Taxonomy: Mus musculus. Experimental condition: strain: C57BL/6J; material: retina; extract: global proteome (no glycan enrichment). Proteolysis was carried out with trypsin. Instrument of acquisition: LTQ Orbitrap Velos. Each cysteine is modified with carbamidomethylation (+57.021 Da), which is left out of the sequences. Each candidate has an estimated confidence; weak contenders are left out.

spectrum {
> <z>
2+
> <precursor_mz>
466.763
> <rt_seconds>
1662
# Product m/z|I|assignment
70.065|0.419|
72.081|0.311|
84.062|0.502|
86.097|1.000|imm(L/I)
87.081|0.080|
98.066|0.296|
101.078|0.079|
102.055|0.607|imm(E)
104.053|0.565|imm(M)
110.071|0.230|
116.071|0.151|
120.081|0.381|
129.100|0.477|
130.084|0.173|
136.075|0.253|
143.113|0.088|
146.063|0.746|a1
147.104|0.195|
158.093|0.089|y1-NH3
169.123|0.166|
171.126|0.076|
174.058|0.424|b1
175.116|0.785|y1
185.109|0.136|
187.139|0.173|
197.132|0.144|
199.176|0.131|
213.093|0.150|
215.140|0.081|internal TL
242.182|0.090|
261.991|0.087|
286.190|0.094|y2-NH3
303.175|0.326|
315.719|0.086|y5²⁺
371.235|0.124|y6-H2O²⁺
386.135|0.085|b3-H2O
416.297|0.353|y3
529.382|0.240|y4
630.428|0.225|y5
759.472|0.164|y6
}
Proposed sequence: [Acetyl]-METLLKR (99%)
Molecular formula: C40H73N11O12S; Monoisotopic mass: 931.5161 Da; Matched intensity: 53%; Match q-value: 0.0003; Taxon: Mus musculus